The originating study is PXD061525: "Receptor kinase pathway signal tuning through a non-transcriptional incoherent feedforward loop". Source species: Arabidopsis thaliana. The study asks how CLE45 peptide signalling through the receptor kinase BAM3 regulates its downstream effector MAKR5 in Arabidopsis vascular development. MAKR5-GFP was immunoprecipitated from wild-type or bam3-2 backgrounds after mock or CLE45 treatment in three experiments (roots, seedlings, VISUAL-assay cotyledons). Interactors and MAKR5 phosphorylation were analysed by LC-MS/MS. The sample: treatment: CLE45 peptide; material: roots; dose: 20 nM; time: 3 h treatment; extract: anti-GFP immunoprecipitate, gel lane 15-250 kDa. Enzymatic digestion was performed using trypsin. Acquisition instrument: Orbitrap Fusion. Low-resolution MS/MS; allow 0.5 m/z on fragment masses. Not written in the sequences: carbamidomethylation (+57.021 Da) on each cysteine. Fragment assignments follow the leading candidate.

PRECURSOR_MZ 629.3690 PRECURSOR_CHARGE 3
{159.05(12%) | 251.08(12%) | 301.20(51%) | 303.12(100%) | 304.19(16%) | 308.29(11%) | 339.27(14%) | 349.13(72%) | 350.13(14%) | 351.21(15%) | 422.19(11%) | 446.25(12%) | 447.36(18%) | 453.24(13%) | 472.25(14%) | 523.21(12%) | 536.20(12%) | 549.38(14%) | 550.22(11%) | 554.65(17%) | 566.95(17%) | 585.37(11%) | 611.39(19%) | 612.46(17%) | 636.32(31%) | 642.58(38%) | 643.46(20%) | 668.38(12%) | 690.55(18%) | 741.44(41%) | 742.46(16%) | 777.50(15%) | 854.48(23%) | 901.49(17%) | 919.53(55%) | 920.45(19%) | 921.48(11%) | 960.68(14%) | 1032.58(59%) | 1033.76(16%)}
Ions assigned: 301.20 = y3 | 472.25 = y5 | 585.37 = y6 | 741.44 = y8 | 854.48 = y9 | 523.21 = b5 | 636.32 = b6 | 919.53 = b8 | 1032.58 = b9 | 901.49 = b8-H2O | 642.58 = b12-H2O++ | 159.05 = W immonium | 742.46 = y8 M+1 | 920.45 = b8 M+1 | 1033.76 = b9 M+1
Putative IDs:
  SPPLQLPWLIVGLGNPGK (secure, 99%)
Molecular formula: C90H144N22O22; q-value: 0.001